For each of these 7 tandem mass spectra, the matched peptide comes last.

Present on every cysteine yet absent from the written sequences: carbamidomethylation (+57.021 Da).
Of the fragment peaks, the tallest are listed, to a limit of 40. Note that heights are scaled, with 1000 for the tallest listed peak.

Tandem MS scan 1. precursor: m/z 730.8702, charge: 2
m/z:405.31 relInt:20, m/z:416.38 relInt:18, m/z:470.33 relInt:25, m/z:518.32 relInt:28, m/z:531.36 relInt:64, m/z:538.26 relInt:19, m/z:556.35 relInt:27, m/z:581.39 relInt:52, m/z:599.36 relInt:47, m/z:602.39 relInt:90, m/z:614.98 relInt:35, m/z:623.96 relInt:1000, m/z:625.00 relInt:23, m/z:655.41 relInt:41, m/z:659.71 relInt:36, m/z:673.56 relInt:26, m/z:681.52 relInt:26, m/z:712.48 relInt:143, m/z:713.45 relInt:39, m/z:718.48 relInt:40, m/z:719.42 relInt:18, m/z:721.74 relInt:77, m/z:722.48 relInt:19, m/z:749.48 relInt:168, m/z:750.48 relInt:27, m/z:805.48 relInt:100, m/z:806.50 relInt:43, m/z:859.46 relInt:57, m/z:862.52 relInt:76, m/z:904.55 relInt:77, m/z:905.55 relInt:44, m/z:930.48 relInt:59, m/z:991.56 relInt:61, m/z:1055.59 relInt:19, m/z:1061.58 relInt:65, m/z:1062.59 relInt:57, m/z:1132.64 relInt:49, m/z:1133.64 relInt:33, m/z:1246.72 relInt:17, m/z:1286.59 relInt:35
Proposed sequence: VDPSAEIFADQIR
Probability correct: 0.99
Also possible: none close
Mods: none | Residues whose order the peaks leave open: P3-A5, Q11-I12
Annotated peaks:
m/z:405.31 relInt:20 label:?, m/z:416.38 relInt:18 label:y3, m/z:470.33 relInt:25 label:b5, m/z:518.32 relInt:28 label:?, m/z:531.36 relInt:64 label:y4, m/z:538.26 relInt:19 label:?, m/z:556.35 relInt:27 label:?, m/z:581.39 relInt:52 label:b6-H2O, m/z:599.36 relInt:47 label:b6, m/z:602.39 relInt:90 label:y5, m/z:614.98 relInt:35 label:?, m/z:623.96 relInt:1000 label:y11 2+, m/z:625.00 relInt:23 label:?, m/z:655.41 relInt:41 label:?, m/z:659.71 relInt:36 label:?, m/z:673.56 relInt:26 label:?, m/z:681.52 relInt:26 label:y12 2+, m/z:712.48 relInt:143 label:b7, m/z:713.45 relInt:39 label:b7 13C, m/z:718.48 relInt:40 label:?, m/z:719.42 relInt:18 label:?, m/z:721.74 relInt:77 label:?, m/z:722.48 relInt:19 label:?, m/z:749.48 relInt:168 label:y6, m/z:750.48 relInt:27 label:y6 13C, m/z:805.48 relInt:100 label:?, m/z:806.50 relInt:43 label:?, m/z:859.46 relInt:57 label:b8, m/z:862.52 relInt:76 label:y7, m/z:904.55 relInt:77 label:?, m/z:905.55 relInt:44 label:?, m/z:930.48 relInt:59 label:b9, m/z:991.56 relInt:61 label:y8, m/z:1055.59 relInt:19 label:?, m/z:1061.58 relInt:65 label:?, m/z:1062.59 relInt:57 label:?, m/z:1132.64 relInt:49 label:y10-NH3, m/z:1133.64 relInt:33 label:y10-NH3 13C, m/z:1246.72 relInt:17 label:y11, m/z:1286.59 relInt:35 label:b12

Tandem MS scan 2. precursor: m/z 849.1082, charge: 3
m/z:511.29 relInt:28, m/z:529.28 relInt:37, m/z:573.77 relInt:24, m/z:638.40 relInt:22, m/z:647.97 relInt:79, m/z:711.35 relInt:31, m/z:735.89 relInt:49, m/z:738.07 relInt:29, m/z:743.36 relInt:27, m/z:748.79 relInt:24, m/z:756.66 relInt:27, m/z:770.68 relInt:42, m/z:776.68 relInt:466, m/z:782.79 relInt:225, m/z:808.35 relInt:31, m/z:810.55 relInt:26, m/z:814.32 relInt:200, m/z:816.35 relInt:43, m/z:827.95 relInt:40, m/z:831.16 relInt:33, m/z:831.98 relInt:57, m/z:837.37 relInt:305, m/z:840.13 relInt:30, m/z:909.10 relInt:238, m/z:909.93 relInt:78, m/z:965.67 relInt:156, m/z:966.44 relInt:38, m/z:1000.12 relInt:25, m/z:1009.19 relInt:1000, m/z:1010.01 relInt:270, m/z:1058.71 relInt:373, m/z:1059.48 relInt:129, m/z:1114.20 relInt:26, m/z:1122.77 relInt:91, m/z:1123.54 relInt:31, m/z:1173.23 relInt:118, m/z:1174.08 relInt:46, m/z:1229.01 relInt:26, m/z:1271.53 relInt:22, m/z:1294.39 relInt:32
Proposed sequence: VTTQVSIENVEIGVADKDQTTAAR
Probability correct: 0.90
Also possible: none close
Mods: none | Residues whose order the peaks leave open: V1-T2, E8-V10, E11-R24
Annotated peaks:
m/z:511.29 relInt:28 label:b5-H2O, m/z:529.28 relInt:37 label:b5, m/z:573.77 relInt:24 label:?, m/z:638.40 relInt:22 label:?, m/z:647.97 relInt:79 label:?, m/z:711.35 relInt:31 label:b7-H2O, m/z:735.89 relInt:49 label:?, m/z:738.07 relInt:29 label:y14 2+, m/z:743.36 relInt:27 label:?, m/z:748.79 relInt:24 label:?, m/z:756.66 relInt:27 label:?, m/z:770.68 relInt:42 label:?, m/z:776.68 relInt:466 label:y22-H2O 3+, m/z:782.79 relInt:225 label:y22 3+, m/z:808.35 relInt:31 label:?, m/z:810.55 relInt:26 label:?, m/z:814.32 relInt:200 label:?, m/z:816.35 relInt:43 label:?, m/z:827.95 relInt:40 label:?, m/z:831.16 relInt:33 label:?, m/z:831.98 relInt:57 label:?, m/z:837.37 relInt:305 label:?, m/z:840.13 relInt:30 label:?, m/z:909.10 relInt:238 label:y17 2+, m/z:909.93 relInt:78 label:?, m/z:965.67 relInt:156 label:y18 2+, m/z:966.44 relInt:38 label:?, m/z:1000.12 relInt:25 label:?, m/z:1009.19 relInt:1000 label:y19 2+, m/z:1010.01 relInt:270 label:?, m/z:1058.71 relInt:373 label:y20 2+, m/z:1059.48 relInt:129 label:?, m/z:1114.20 relInt:26 label:?, m/z:1122.77 relInt:91 label:y21 2+, m/z:1123.54 relInt:31 label:?, m/z:1173.23 relInt:118 label:y22 2+, m/z:1174.08 relInt:46 label:?, m/z:1229.01 relInt:26 label:?, m/z:1271.53 relInt:22 label:?, m/z:1294.39 relInt:32 label:?

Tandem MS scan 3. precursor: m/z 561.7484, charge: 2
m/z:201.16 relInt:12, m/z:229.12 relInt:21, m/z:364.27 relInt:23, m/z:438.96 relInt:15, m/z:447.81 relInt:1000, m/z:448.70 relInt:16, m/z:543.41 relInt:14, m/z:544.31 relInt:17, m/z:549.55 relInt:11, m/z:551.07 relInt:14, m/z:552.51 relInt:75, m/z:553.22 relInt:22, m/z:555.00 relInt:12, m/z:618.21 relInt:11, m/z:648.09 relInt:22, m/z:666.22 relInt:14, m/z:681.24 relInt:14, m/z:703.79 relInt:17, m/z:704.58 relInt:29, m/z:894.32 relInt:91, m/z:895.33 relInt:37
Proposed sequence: EVPMDDNFR
Probability correct: 0.90
Also possible: none close
Mods: none | Residues whose order the peaks leave open: E1-V2, P3-R9
Annotated peaks:
m/z:201.16 relInt:12 label:?, m/z:229.12 relInt:21 label:b2, m/z:364.27 relInt:23 label:?, m/z:438.96 relInt:15 label:?, m/z:447.81 relInt:1000 label:y7 2+, m/z:448.70 relInt:16 label:?, m/z:543.41 relInt:14 label:?, m/z:544.31 relInt:17 label:?, m/z:549.55 relInt:11 label:?, m/z:551.07 relInt:14 label:?, m/z:552.51 relInt:75 label:prec-H2O 2+, m/z:553.22 relInt:22 label:?, m/z:555.00 relInt:12 label:?, m/z:618.21 relInt:11 label:?, m/z:648.09 relInt:22 label:y5-H2O, m/z:666.22 relInt:14 label:?, m/z:681.24 relInt:14 label:?, m/z:703.79 relInt:17 label:?, m/z:704.58 relInt:29 label:?, m/z:894.32 relInt:91 label:y7, m/z:895.33 relInt:37 label:y7 13C

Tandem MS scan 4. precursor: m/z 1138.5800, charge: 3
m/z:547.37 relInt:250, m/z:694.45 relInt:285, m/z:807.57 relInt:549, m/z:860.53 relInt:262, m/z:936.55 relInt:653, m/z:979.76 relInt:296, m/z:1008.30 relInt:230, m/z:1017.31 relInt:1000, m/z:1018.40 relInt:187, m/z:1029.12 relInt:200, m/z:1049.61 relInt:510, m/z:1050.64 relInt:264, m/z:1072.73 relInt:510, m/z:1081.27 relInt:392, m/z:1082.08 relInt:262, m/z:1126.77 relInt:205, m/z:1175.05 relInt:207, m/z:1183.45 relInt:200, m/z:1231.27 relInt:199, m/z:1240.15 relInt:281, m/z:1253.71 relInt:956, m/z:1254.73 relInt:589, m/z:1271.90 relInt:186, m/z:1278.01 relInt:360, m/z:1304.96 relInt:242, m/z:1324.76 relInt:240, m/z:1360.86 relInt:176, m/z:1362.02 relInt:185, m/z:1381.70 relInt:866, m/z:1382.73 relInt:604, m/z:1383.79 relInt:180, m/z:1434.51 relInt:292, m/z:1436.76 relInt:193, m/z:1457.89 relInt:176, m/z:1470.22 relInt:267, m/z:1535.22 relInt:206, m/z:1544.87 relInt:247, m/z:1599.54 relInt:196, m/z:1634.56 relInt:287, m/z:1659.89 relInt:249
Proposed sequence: LLTSEMGKPLAESVGELNYGAGFLELFAEEAK
Probability correct: 0.90
Also possible: none close
Mods: none | Residues whose order the peaks leave open: L1-K8, P9-E12, G15-N18, G22-F23, E29-A31
Annotated peaks:
m/z:547.37 relInt:250 label:y5, m/z:694.45 relInt:285 label:y6, m/z:807.57 relInt:549 label:y7, m/z:860.53 relInt:262 label:b8, m/z:936.55 relInt:653 label:y8, m/z:979.76 relInt:296 label:y18 2+, m/z:1008.30 relInt:230 label:b19-H2O 2+, m/z:1017.31 relInt:1000 label:b19 2+, m/z:1018.40 relInt:187 label:?, m/z:1029.12 relInt:200 label:y19 2+, m/z:1049.61 relInt:510 label:y9, m/z:1050.64 relInt:264 label:y9 13C, m/z:1072.73 relInt:510 label:y20 2+, m/z:1081.27 relInt:392 label:b21 2+, m/z:1082.08 relInt:262 label:?, m/z:1126.77 relInt:205 label:?, m/z:1175.05 relInt:207 label:?, m/z:1183.45 relInt:200 label:b23 2+, m/z:1231.27 relInt:199 label:?, m/z:1240.15 relInt:281 label:?, m/z:1253.71 relInt:956 label:y11, m/z:1254.73 relInt:589 label:y11 13C, m/z:1271.90 relInt:186 label:?, m/z:1278.01 relInt:360 label:y24 2+, m/z:1304.96 relInt:242 label:?, m/z:1324.76 relInt:240 label:y12, m/z:1360.86 relInt:176 label:b26 2+, m/z:1362.02 relInt:185 label:?, m/z:1381.70 relInt:866 label:y13, m/z:1382.73 relInt:604 label:y13 13C, m/z:1383.79 relInt:180 label:?, m/z:1434.51 relInt:292 label:b27 2+, m/z:1436.76 relInt:193 label:?, m/z:1457.89 relInt:176 label:?, m/z:1470.22 relInt:267 label:b28 2+, m/z:1535.22 relInt:206 label:?, m/z:1544.87 relInt:247 label:y14, m/z:1599.54 relInt:196 label:?, m/z:1634.56 relInt:287 label:b31 2+, m/z:1659.89 relInt:249 label:?

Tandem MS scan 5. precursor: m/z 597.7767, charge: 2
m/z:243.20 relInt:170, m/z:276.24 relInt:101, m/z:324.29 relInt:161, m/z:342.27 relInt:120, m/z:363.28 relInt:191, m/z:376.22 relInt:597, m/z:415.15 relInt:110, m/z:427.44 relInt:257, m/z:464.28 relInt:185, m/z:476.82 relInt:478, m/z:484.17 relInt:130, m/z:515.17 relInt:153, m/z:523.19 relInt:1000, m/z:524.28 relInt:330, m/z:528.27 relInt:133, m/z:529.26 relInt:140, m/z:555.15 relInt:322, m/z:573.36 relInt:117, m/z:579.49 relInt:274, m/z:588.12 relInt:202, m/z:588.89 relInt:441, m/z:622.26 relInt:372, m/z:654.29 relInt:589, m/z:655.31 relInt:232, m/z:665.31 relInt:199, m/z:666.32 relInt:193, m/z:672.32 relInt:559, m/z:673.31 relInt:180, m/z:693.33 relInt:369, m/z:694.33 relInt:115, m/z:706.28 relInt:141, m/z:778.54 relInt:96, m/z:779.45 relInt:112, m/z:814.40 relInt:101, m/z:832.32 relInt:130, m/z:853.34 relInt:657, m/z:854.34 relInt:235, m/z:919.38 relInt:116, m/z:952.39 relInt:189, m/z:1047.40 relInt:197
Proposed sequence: ELVCAVCSKE
Probability correct: 0.99
Also possible: none close
Mods: only the fixed ones | Residues whose order the peaks leave open: E1-L2
Annotated peaks:
m/z:243.20 relInt:170 label:b2, m/z:276.24 relInt:101 label:y2, m/z:324.29 relInt:161 label:b3-H2O, m/z:342.27 relInt:120 label:b3, m/z:363.28 relInt:191 label:y3, m/z:376.22 relInt:597 label:?, m/z:415.15 relInt:110 label:?, m/z:427.44 relInt:257 label:y7 2+, m/z:464.28 relInt:185 label:?, m/z:476.82 relInt:478 label:y8 2+, m/z:484.17 relInt:130 label:b4-H2O, m/z:515.17 relInt:153 label:?, m/z:523.19 relInt:1000 label:y4, m/z:524.28 relInt:330 label:y4 13C, m/z:528.27 relInt:133 label:?, m/z:529.26 relInt:140 label:?, m/z:555.15 relInt:322 label:b5-H2O, m/z:573.36 relInt:117 label:b5, m/z:579.49 relInt:274 label:?, m/z:588.12 relInt:202 label:?, m/z:588.89 relInt:441 label:prec-H2O 2+, m/z:622.26 relInt:372 label:y5, m/z:654.29 relInt:589 label:b6-H2O, m/z:655.31 relInt:232 label:b6-H2O 13C, m/z:665.31 relInt:199 label:?, m/z:666.32 relInt:193 label:?, m/z:672.32 relInt:559 label:b6, m/z:673.31 relInt:180 label:b6 13C, m/z:693.33 relInt:369 label:y6, m/z:694.33 relInt:115 label:y6 13C, m/z:706.28 relInt:141 label:?, m/z:778.54 relInt:96 label:?, m/z:779.45 relInt:112 label:?, m/z:814.40 relInt:101 label:b7-H2O, m/z:832.32 relInt:130 label:b7, m/z:853.34 relInt:657 label:y7, m/z:854.34 relInt:235 label:y7 13C, m/z:919.38 relInt:116 label:b8, m/z:952.39 relInt:189 label:y8, m/z:1047.40 relInt:197 label:b9

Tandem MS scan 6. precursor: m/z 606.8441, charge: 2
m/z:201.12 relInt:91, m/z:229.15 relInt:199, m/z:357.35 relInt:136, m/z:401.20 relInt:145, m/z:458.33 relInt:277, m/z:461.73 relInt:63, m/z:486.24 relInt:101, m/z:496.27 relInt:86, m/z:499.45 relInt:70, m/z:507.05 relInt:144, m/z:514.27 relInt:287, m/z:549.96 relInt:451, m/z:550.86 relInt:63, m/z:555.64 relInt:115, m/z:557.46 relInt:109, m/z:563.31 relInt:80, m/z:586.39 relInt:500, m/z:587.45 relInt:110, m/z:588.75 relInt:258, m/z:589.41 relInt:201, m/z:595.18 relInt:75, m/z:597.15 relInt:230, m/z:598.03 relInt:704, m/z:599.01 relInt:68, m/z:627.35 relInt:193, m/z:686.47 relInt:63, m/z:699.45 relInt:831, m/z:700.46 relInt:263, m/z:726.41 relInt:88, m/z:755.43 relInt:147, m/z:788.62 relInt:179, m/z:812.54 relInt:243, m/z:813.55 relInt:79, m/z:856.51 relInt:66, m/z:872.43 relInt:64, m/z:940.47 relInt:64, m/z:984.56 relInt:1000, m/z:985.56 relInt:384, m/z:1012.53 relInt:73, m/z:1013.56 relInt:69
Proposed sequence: VEGDIIQTPIK
Probability correct: 0.99
Also possible: none close
Mods: none | Residues whose order the peaks leave open: G3-D4, P9-K11
Annotated peaks:
m/z:201.12 relInt:91 label:a2, m/z:229.15 relInt:199 label:b2, m/z:357.35 relInt:136 label:y3, m/z:401.20 relInt:145 label:b4, m/z:458.33 relInt:277 label:y4, m/z:461.73 relInt:63 label:?, m/z:486.24 relInt:101 label:a5, m/z:496.27 relInt:86 label:b5-H2O, m/z:499.45 relInt:70 label:?, m/z:507.05 relInt:144 label:?, m/z:514.27 relInt:287 label:b5, m/z:549.96 relInt:451 label:?, m/z:550.86 relInt:63 label:?, m/z:555.64 relInt:115 label:?, m/z:557.46 relInt:109 label:y10 2+, m/z:563.31 relInt:80 label:?, m/z:586.39 relInt:500 label:y5, m/z:587.45 relInt:110 label:y5 13C, m/z:588.75 relInt:258 label:?, m/z:589.41 relInt:201 label:?, m/z:595.18 relInt:75 label:?, m/z:597.15 relInt:230 label:?, m/z:598.03 relInt:704 label:prec-H2O 2+, m/z:599.01 relInt:68 label:?, m/z:627.35 relInt:193 label:b6, m/z:686.47 relInt:63 label:?, m/z:699.45 relInt:831 label:y6, m/z:700.46 relInt:263 label:y6 13C, m/z:726.41 relInt:88 label:?, m/z:755.43 relInt:147 label:b7, m/z:788.62 relInt:179 label:?, m/z:812.54 relInt:243 label:y7, m/z:813.55 relInt:79 label:y7 13C, m/z:856.51 relInt:66 label:b8, m/z:872.43 relInt:64 label:?, m/z:940.47 relInt:64 label:?, m/z:984.56 relInt:1000 label:y9, m/z:985.56 relInt:384 label:y9 13C, m/z:1012.53 relInt:73 label:?, m/z:1013.56 relInt:69 label:?

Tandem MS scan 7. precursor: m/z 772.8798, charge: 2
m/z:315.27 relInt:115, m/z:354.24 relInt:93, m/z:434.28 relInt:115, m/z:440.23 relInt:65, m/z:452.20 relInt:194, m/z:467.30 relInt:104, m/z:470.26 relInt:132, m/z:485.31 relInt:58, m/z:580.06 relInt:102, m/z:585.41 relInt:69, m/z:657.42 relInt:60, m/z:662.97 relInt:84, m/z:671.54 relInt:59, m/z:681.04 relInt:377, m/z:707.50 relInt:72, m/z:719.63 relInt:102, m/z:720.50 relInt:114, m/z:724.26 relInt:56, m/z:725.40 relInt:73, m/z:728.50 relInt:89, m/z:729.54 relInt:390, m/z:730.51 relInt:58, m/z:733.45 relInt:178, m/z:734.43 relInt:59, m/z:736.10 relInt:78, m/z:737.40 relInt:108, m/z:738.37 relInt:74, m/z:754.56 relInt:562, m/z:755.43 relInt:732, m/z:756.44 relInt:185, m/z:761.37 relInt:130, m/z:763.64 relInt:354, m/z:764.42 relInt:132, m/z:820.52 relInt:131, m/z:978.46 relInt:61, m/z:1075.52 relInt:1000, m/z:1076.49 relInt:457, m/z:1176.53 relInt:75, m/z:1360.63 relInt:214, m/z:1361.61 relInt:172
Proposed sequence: SPPSTPSASPSSSSLR
Probability correct: 0.90
Also possible: none close
Mods: none | Residues whose order the peaks leave open: P3-S4, P6-A8, P10-R16
Annotated peaks:
m/z:315.27 relInt:115 label:?, m/z:354.24 relInt:93 label:?, m/z:434.28 relInt:115 label:?, m/z:440.23 relInt:65 label:?, m/z:452.20 relInt:194 label:b5-H2O, m/z:467.30 relInt:104 label:?, m/z:470.26 relInt:132 label:b5, m/z:485.31 relInt:58 label:?, m/z:580.06 relInt:102 label:y12-H2O 2+, m/z:585.41 relInt:69 label:?, m/z:657.42 relInt:60 label:?, m/z:662.97 relInt:84 label:?, m/z:671.54 relInt:59 label:?, m/z:681.04 relInt:377 label:y14 2+, m/z:707.50 relInt:72 label:b8-H2O, m/z:719.63 relInt:102 label:?, m/z:720.50 relInt:114 label:y15-H2O 2+, m/z:724.26 relInt:56 label:?, m/z:725.40 relInt:73 label:b8, m/z:728.50 relInt:89 label:?, m/z:729.54 relInt:390 label:y15 2+, m/z:730.51 relInt:58 label:?, m/z:733.45 relInt:178 label:y7, m/z:734.43 relInt:59 label:y7 13C, m/z:736.10 relInt:78 label:?, m/z:737.40 relInt:108 label:?, m/z:738.37 relInt:74 label:?, m/z:754.56 relInt:562 label:?, m/z:755.43 relInt:732 label:?, m/z:756.44 relInt:185 label:?, m/z:761.37 relInt:130 label:?, m/z:763.64 relInt:354 label:prec-H2O 2+, m/z:764.42 relInt:132 label:?, m/z:820.52 relInt:131 label:y8, m/z:978.46 relInt:61 label:?, m/z:1075.52 relInt:1000 label:y11, m/z:1076.49 relInt:457 label:y11 13C, m/z:1176.53 relInt:75 label:y12, m/z:1360.63 relInt:214 label:y14, m/z:1361.61 relInt:172 label:y14 13C

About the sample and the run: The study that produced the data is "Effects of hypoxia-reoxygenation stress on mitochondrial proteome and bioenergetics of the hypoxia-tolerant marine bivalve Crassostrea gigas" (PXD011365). The sample analysed here came from Magallana gigas. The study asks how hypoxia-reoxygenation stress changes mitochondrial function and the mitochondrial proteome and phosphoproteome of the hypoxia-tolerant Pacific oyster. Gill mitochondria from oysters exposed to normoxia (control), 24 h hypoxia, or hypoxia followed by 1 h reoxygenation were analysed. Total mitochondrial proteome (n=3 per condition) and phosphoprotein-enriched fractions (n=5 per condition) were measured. Digested with trypsin. Low-resolution MS/MS; allow 0.5 m/z on fragment masses.